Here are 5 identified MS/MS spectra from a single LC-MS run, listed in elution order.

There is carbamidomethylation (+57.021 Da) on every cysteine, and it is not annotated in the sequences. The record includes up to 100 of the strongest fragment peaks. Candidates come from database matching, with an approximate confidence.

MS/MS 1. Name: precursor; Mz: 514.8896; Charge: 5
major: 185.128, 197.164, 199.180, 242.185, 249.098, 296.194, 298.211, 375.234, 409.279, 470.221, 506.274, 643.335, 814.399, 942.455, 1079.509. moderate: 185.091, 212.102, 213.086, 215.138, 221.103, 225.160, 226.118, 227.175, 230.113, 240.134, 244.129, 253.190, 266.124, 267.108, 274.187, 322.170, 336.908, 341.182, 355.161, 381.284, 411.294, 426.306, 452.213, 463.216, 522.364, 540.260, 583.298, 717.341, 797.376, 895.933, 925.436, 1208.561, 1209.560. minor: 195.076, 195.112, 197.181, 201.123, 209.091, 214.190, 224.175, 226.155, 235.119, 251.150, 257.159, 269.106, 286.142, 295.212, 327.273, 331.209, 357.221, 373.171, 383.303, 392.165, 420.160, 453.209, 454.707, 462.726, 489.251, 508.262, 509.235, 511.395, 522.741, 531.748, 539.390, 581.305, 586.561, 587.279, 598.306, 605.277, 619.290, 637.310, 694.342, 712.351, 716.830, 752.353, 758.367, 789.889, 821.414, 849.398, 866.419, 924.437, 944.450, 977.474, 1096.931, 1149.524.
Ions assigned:
ion	m/z
y2	274.187
y3	375.234
y4	506.274
y5	643.335
y5++	322.170
y7	814.399
y8	942.455
y9	1079.509
y9++	540.260
y10	1208.561
y13++	789.889
y15++	895.933
b2	242.185
b4	426.306
b5	539.390
y2-NH3	257.159
y3-H2O	357.221
y4-NH3	489.251
y7-NH3	797.376
y8-H2O	924.437
y8-NH3	925.436
y8-H2O++	462.726
y8-NH3++	463.216
y9-NH3++	531.748
b2-H2O	224.175
b2-NH3	225.160
b3-H2O	295.212
b3-NH3	296.194
b4-NH3	409.279
b5-NH3	522.364
a2	214.190
a5	511.395
internal PD-CO	185.091
internal IA	185.128
internal LL-CO	199.180
internal TV	201.123
internal PD	213.086
internal KP	226.155
internal LL	227.175
internal DK	244.129
internal EH-H2O	249.098
internal HQ	266.124
internal EH	267.108
internal HM	269.106
internal IAL	298.211
internal KPD	341.182
internal DKE-H2O	355.161
internal DKE	373.171
internal IALL	411.294
internal PDKE	470.221
internal EIEH	509.235
internal PDKEIE	712.351
y10 M+1	1209.560
Possible sequences:
  KIALLLKPDKEIEHQGNHMTVR - 99%

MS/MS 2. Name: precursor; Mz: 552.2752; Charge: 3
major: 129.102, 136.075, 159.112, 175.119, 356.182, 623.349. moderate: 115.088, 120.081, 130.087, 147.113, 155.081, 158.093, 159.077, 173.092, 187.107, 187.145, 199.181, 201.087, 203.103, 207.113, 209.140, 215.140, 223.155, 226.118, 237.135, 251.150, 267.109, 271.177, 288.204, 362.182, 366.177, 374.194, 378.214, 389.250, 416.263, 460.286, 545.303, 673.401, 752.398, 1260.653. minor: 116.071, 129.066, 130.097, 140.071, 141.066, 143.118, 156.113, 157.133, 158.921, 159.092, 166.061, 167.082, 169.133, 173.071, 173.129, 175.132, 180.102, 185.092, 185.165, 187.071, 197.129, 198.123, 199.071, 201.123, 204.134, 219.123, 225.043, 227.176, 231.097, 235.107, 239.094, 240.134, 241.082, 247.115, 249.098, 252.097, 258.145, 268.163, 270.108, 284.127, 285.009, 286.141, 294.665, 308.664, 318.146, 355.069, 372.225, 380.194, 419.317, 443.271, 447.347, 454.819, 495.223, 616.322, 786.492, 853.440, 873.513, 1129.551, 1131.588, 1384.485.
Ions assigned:
ion	m/z
y1	175.119
y2	288.204
y3	389.250
y4	460.286
y5	623.349
y6	752.398
y7	853.440
b2	237.135
b3	374.194
b5	616.322
b5++	308.664
b6++	366.177
y1-NH3	158.093
y2-NH3	271.177
y3-NH3	372.225
b2-H2O	219.123
b3-H2O	356.182
a2	209.140
internal HLE-H2O	362.182
internal HLE	380.194
internal HLEN(+0.98)	495.223
imm(Y)	136.075
Possible sequences:
  HVHLEN(+0.98)ATEYATLR - 99%

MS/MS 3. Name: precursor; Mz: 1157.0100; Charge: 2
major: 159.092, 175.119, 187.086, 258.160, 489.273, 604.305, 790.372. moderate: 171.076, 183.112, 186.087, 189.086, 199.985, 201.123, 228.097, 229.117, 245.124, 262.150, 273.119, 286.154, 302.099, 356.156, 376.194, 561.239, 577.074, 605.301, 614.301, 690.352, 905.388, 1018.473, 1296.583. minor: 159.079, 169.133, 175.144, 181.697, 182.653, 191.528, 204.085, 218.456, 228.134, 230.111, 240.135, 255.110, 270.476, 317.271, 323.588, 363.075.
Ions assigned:
ion	m/z
y1	175.119
y2	262.150
y3	376.194
y4	489.273
y5	604.305
y7	790.372
y8	905.388
y9	1018.473
y11	1296.583
b2	286.154
y2-NH3	245.124
a2	258.160
internal TS-H2O	171.076
internal TS	189.086
internal Q(+0.98)V-CO	201.123
internal IN	228.134
internal Q(+0.98)V	229.117
internal DAD	302.099
imm(W)	159.092
Possible sequences:
  VWTSGQ(+0.98)VEEYDLDADDINSR - 85%
  VWTSGQVEEYDLDADDINSR selected as M+1 - 15%
The 1 Da shift has two readings: isotope or deamidation.

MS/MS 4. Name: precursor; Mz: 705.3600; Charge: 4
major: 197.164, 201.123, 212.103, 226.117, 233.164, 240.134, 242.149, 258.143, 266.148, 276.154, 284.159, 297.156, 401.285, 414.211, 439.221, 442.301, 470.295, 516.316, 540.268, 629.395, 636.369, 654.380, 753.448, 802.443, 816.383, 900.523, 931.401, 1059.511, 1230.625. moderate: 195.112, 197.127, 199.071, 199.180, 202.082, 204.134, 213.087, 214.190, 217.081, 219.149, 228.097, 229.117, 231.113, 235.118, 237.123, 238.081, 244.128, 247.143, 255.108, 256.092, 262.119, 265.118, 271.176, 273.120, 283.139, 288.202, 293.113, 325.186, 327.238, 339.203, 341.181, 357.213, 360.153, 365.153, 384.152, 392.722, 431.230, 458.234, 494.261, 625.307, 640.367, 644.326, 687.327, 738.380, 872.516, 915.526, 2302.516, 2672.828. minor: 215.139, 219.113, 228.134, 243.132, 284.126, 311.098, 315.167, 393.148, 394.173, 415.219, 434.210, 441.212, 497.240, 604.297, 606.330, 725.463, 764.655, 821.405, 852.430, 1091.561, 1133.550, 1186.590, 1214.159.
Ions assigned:
ion	m/z
y2	276.154
y3	439.221
y4	540.268
y5	687.327
y6	816.383
y7	931.401
y8	1059.511
b3	357.213
b4	470.295
b6	654.380
b7	753.448
b8	900.523
y2-H2O	258.143
y4-NH3++	262.119
b3-H2O	339.203
b6-H2O	636.369
a2	214.190
a4	442.301
internal SAN-H2O	255.108
internal PSV-H2O	266.148
internal SAN	273.120
internal PSV	284.159
internal NSL-H2O	297.156
internal NSL	315.167
internal SSAN	360.153
internal PSVF	431.230
Possible sequences:
  KIDIPSVFIGESSANSLKDEFTYEK selected as M+1 - 90%

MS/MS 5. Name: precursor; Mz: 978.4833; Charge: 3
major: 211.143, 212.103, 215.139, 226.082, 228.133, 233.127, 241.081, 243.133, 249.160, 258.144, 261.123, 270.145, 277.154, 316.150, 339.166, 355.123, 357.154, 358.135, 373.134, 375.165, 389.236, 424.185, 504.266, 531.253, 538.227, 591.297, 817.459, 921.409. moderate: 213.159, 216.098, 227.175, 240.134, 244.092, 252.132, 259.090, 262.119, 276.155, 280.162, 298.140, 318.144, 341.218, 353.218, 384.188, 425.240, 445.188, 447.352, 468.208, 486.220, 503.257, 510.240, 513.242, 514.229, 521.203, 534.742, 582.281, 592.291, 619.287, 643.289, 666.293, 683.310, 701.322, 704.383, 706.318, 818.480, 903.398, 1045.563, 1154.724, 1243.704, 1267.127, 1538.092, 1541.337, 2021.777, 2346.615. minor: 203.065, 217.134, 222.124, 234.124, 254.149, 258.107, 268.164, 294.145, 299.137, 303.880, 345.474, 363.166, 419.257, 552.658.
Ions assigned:
ion	m/z
y2	276.155
y3	389.236
y4	504.266
y5	591.297
y6	704.383
y7	817.459
b2	212.103
b3	375.165
b4	538.227
b6	706.318
b8	921.409
y2-H2O	258.144
b3-H2O	357.154
b3-NH3	358.135
b4-NH3	521.203
b8-H2O	903.398
internal PAT-H2O	252.132
internal PAT	270.145
internal ISD-H2O	298.140
internal ISD	316.150
internal NIL	341.218
internal EEN-H2O	355.123
internal TNF	363.166
internal EEN	373.134
internal PATN	384.188
internal PYY	424.185
internal LEEN	486.220
internal PATNF	531.253
Possible sequences:
  NPYYPATNFSTVYLEENILISDLEK - 90%

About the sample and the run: This sample is of Homo sapiens origin. Sample details: material: urinary exosomes. enzyme=trypsin. Fragmentation was carried out by HCD.